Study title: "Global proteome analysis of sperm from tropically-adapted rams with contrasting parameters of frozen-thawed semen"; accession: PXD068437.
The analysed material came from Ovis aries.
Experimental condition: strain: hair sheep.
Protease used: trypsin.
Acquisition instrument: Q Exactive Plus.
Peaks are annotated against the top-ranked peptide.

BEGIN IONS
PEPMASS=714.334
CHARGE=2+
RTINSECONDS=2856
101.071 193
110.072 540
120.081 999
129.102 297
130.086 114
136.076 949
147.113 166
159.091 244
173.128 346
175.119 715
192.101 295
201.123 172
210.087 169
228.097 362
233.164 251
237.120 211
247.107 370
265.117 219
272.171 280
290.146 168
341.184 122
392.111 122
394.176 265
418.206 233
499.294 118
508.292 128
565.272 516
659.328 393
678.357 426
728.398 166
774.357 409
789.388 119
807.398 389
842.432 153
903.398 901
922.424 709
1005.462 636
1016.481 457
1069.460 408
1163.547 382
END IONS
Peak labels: 120.081 (immonium F), 136.076 (immonium Y), 175.119 (y1+), 237.120 (a2+), 247.107 (b2-H2O+), 265.117 (b2+), 272.171 (y2+), 394.176 (b3-H2O+), 499.294 (y4+), 659.328 (y5+), 774.357 (y6+), 903.398 (y7+), 1016.481 (y8+), 1163.547 (y9+)
Call: YTFIEDC[+57.0215]INPR (confidence 99%)
Formula: C63H94N16O20S; Theoretical neutral mass: 1426.6551 Da; Share of listed intensity explained: 47%; Bond coverage: 8 of 10; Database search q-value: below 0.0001; Observed mass: 1426.653 Da
Probably co-isolated: ASSIM[+15.9949]DELFQDR (2+, m/z 714.33): 290.146 (y2+), 418.206 (y3+), 565.272 (y4+), 678.357 (y5+), 807.398 (y6+), 922.424 (y7+), 1069.460 (y8+)